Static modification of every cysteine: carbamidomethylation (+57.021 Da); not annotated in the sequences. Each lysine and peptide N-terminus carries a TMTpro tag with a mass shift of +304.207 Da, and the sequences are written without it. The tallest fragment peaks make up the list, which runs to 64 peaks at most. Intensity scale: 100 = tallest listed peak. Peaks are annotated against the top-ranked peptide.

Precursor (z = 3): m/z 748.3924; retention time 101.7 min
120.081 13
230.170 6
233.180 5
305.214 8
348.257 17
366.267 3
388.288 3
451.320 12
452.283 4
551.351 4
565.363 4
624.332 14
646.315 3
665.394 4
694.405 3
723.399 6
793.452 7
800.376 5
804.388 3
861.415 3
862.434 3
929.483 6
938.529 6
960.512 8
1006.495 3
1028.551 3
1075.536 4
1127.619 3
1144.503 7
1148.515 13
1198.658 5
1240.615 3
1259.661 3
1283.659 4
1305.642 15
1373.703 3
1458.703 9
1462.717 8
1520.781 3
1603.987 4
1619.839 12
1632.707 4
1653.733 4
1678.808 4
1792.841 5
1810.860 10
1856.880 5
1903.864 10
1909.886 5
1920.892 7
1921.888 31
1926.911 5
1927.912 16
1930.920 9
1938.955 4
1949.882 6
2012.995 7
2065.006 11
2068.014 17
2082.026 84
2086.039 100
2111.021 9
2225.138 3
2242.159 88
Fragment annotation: 120.081: F immonium, 305.214: cleaved tag, 451.320: y1, 565.363: y2, 624.332: b3, 694.405: y3, 723.399: b4, 938.529: y5, 1075.536: y6, 1259.661: y8, 1305.642: b9, 1373.703: y9, 1520.781: y10, 1619.839: y11, 1678.808: b12, 1792.841: b13
Sequences that fit:
1) GFDVFNALDLMENK with a sodium ion in place of a proton (+21.982 Da); the site is not settled, probability 90%
Measured neutral mass: 2242.155 Da

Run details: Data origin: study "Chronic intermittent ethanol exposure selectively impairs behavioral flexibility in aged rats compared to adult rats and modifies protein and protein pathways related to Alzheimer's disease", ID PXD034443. Organism of origin: Rattus norvegicus. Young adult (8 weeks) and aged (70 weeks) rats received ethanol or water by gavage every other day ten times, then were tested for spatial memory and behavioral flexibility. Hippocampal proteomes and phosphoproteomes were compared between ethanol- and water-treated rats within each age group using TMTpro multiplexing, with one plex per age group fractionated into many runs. Recorded for this sample: material: hippocampus; time: aged (70 weeks old at start); tmt mix: ethanol gavage and water gavage rats; fraction: 9. Digestion: trypsin. The measurements were made on Q Exactive HF.